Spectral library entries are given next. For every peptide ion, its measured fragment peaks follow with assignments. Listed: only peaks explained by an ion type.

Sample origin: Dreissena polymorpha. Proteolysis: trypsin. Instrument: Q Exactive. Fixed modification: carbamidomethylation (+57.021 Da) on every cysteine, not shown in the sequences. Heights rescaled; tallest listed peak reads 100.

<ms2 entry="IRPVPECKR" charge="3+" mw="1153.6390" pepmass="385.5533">
<mz_values>84.045 84.081 86.097 102.055 112.087 175.119 232.126 253.167 270.192 303.213 345.174 438.318 463.244 466.312 574.276 592.287 689.336</mz_values>
<intensity_values>10 99 71 5 6 62 20 45 30 11 29 51 59 100 21 45 38</intensity_values>
<assignment>"imm(E-H2O)" "imm(K-NH3)" "imm(L/I)" "imm(E)" "imm(R-NH3)" "y_1" "y_3++" "b_2-NH3" "b_2" "y_2" "y_5++" "a_4" "y_3" "b_4" "y_4-H2O" "y_4" "y_5"</assignment>
</ms2>
Match confidence: 99%

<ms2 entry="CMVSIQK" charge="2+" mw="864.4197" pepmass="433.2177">
<mz_values>72.081 84.045 84.081 86.097 101.071 101.108 104.053 129.102 130.087 133.043 147.113 257.161 258.144 264.083 275.171 292.078 388.254 391.146 460.168 475.287 574.356 705.403</mz_values>
<intensity_values>37 10 48 100 8 2 6 61 27 15 31 8 14 18 9 12 4 4 2 13 18 2</intensity_values>
<assignment>"imm(V)" "imm(Q-NH3)" "imm(K-NH3)" "imm(L/I)" "imm(Q)" "imm(K)" "imm(M)" "y_1-H2O" "y_1-NH3" "a_1" "y_1" "y_2-H2O" "y_2-NH3" "a_2" "y_2" "b_2" "y_3" "b_3" "b_4-H2O" "y_4" "y_5" "y_6"</assignment>
</ms2>
Match confidence: 99%

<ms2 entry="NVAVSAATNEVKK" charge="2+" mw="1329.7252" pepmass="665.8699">
<mz_values>129.102 130.087 143.118 147.113 159.076 169.097 171.113 186.124 187.108 197.091 214.118 240.133 244.093 257.161 257.197 258.145 267.145 268.130 275.208 285.155 343.160 374.275 384.224 430.747 444.209 471.255 474.259 503.323 523.796 550.304 559.314 617.360 656.867 718.407 789.446 860.485 930.493 947.515 1028.572 1046.583 1099.603 1117.621</mz_values>
<intensity_values>23 6 7 7 1 13 8 100 1 2 89 4 2 5 2 4 4 7 8 69 2 7 7 1 2 2 5 1 3 1 7 5 1 10 16 16 2 71 5 35 4 54</intensity_values>
<assignment>"y_1-H2O" "y_1-NH3" "int. VA-CO" "y_1" "int. SA" "int. VS-H2O" "int. VA" "a_2" "int. VS" "b_2-NH3" "b_2" "int. AVS-H2O" "int. NE" "a_3" "y_2-H2O" "int. AVS" "b_3-H2O" "b_3-NH3" "y_2" "b_3" "int. NEV" "y_3" "b_4" "y_8++" "int. TNEV" "b_5" "y_9++" "y_4" "y_10++" "y_11-H2O++" "y_11++" "y_5" "precursor-H2O++" "y_6" "y_7" "y_8" "y_9-NH3" "y_9" "y_10-H2O" "y_10" "y_11-H2O" "y_11"</assignment>
</ms2>
Match confidence: 99%

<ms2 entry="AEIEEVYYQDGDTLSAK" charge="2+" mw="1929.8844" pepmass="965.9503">
<mz_values>136.076 147.113 173.092 201.087 201.124 305.181 314.171 372.177 443.217 519.317 691.360 806.390 917.415 934.453 1097.505 1260.571</mz_values>
<intensity_values>69 16 12 71 12 16 15 14 17 17 17 47 16 17 60 100</intensity_values>
<assignment>"imm(Y)" "y_1" "a_2" "b_2" "y_2-NH3" "y_3" "b_3" "int. EIE" "b_4" "y_5" "y_7" "y_8" "y_9-NH3" "y_9" "y_10" "y_11"</assignment>
</ms2>
Match confidence: 99%

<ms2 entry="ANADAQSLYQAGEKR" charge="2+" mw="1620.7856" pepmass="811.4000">
<mz_values>136.075 158.092 159.076 169.061 175.119 186.087 187.072 200.103 240.098 257.124 258.108 301.113 303.214 315.131 355.125 372.151 426.162 443.187 489.277 560.315 571.245 625.829 671.350 688.374 718.858 802.892 834.417 851.436 964.522 1034.532 1051.552 1162.588 1179.613 1233.613 1250.643 1365.679</mz_values>
<intensity_values>5 6 3 13 40 70 4 10 4 22 4 9 37 4 18 23 10 13 19 28 3 10 4 38 10 6 4 81 38 8 100 20 47 4 35 24</intensity_values>
<assignment>"imm(Y)" "a_2" "int. AD-CO" "b_2-NH3" "y_1" "b_2" "int. AD" "int. AQ" "b_3-NH3" "b_3" "int. ADA" "int. NAD" "y_2" "int. DAQ" "b_4-NH3" "b_4" "b_5-NH3" "b_5" "y_4" "y_5" "b_6" "y_11++" "y_6-NH3" "y_6" "y_13++" "precursor-NH3++" "y_7-NH3" "y_7" "y_8" "y_9-NH3" "y_9" "y_10-NH3" "y_10" "y_11-NH3" "y_11" "y_12"</assignment>
</ms2>
Match confidence: 99%